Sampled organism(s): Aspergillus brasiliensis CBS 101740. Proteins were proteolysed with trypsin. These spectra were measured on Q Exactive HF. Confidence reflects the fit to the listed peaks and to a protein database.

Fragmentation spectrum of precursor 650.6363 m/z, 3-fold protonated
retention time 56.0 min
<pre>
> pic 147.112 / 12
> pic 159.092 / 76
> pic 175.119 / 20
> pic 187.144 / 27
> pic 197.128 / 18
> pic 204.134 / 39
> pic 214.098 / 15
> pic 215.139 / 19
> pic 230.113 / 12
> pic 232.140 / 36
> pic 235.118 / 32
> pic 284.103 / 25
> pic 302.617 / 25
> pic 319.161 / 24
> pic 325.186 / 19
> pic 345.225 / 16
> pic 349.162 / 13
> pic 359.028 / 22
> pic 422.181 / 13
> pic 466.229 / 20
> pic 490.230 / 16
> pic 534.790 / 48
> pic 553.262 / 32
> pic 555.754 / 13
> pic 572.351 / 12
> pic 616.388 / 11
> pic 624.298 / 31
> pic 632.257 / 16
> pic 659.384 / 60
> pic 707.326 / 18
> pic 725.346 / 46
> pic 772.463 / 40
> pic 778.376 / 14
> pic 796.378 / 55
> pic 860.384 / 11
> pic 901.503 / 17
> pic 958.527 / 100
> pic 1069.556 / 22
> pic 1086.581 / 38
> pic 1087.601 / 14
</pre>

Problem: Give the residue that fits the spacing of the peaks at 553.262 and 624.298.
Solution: Subtraction gives 71.036, which matches the residue mass of alanine (A) (71.037).

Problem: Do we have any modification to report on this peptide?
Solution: No reportable modification.

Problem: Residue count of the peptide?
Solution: A total of 17 residues.

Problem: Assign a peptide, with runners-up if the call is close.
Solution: WNPHNPNFFATASFDGK
Confidence in the match: 0.99

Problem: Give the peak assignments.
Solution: y1 147.11; W immonium 159.09; y2 204.13; b2-17 284.10; y3 319.16; internal-NPH 349.16; b7-17(2+) 422.18; y4 466.23; y5 553.26; y6 624.30; b5-17 632.26; internal-PHNPNF 707.33; y7 725.35; y8-18 778.38; y8 796.38; b7 860.38
Looks chimeric with: LTQGELSNLIGR (2+), giving y1 175.12; b2 215.14; y2 232.14; y3 345.23; y5 572.35; y6 659.38; y7 772.46; y8 901.50; y9 958.53